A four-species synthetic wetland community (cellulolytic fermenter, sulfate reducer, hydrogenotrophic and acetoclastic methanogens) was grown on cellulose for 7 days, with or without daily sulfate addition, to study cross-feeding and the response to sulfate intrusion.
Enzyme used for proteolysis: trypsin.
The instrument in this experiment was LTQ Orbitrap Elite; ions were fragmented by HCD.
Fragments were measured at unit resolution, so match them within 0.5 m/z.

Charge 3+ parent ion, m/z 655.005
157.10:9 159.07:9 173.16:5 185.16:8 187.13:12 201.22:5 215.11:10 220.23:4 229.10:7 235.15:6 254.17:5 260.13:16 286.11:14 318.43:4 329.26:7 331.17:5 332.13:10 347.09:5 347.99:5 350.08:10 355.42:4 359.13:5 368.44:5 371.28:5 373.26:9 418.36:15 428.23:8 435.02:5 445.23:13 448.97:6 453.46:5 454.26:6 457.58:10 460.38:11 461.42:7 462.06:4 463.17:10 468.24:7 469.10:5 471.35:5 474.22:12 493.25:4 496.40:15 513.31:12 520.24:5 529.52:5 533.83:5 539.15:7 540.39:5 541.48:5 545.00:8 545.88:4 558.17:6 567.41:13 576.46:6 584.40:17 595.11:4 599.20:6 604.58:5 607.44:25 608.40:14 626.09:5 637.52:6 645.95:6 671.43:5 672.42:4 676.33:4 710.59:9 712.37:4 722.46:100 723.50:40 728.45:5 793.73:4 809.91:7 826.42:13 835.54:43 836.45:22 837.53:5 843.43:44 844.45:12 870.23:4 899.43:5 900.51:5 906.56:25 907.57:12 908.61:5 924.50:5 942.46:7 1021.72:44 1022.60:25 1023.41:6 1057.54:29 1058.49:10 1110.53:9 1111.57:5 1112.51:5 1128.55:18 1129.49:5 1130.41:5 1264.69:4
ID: LGDLNASGDVDAIDFSLLK
P(correct): 0.99
Bonds covered: 14 of 18
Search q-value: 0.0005
Protein's organism: Ruminiclostridium cellulolyticum
Precursor neutral mass: 1961.993 Da
Marked peaks: {"y3++": 187.13, "y2": 260.13, "b3": 286.11, "y3": 373.26, "y7++": 418.36, "y4": 460.38, "b5": 513.31, "b6-NH3": 567.41, "b6": 584.40, "y5": 607.44, "b7": 671.43, "y6": 722.46, "y6 iso1": 723.50, "b8": 728.45, "b9-NH3": 826.42, "y7": 835.54, "y7 iso1": 836.45, "b9": 843.43, "b9 iso1": 844.45, "y8": 906.56, "y8 iso1": 907.57, "b10-H2O": 924.50, "b10": 942.46, "y9": 1021.72, "y9 iso1": 1022.60, "b11": 1057.54, "b11 iso1": 1058.49, "b12-H2O": 1110.53, "b12": 1128.55, "b12 iso1": 1129.49}